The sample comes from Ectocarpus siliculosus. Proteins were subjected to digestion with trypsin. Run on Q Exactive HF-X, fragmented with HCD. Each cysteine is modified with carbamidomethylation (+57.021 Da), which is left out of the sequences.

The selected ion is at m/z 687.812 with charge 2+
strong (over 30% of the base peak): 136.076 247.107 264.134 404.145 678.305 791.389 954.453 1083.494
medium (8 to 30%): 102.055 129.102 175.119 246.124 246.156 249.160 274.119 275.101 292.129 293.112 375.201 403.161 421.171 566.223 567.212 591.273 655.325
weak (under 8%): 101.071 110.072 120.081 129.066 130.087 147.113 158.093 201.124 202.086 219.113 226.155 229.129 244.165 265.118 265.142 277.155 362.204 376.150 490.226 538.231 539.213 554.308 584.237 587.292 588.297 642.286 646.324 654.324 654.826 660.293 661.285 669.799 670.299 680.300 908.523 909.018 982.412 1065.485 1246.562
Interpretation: QYEYISTDEAR
Match confidence: 0.99
Mods: none
Theoretical neutral mass: 1373.6099 Da
Share of listed intensity explained: 77%
Backbone bonds with an ion: 10 of 10
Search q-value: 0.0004
Source protein: alkaline phosphatase (Esi_0002_0097, D7FQ12)
Residues: 37-47
Protein's organism: Ectocarpus siliculosus
Precursor neutral mass: 1373.609 Da
Order not fixed by the main ion series: none
Fragment ions: 175.12 = y(1)+ +R | 246.16 = y(2)+ +A | 375.20 = y(3)+ +E | 490.23 = y(4)+ +D | 591.27 = y(5)+ +T | 678.31 = y(6)+ +S | 791.39 = y(7)+ +I | 954.45 = y(8)+ +Y | 1083.49 = y(9)+ +E | 1246.56 = y(10)+ +Y | 292.13 = b(2)+ +QY | 421.17 = b(3)+ +E | 584.24 = b(4)+ +Y | 158.09 = y(1)-NH3+ | 229.13 = y(2)-NH3+ | 660.29 = y(6)-H2O+ | 661.29 = y(6)-NH3+ | 1065.49 = y(9)-H2O+ | 274.12 = b(2)-H2O+ | 275.10 = b(2)-NH3+ | 403.16 = b(3)-H2O+ | 404.15 = b(3)-NH3+ | 566.22 = b(4)-H2O+ | 567.21 = b(4)-NH3+ | 982.41 = b(8)-H2O+ | 101.07 = a(1)+ | 264.13 = a(2)+ | 201.12 = IS internal | 249.16 = YI-CO internal | 265.12 = YE-CO internal | 277.16 = YI internal | 293.11 = YE internal | 102.06 = imm E | 136.08 = imm Y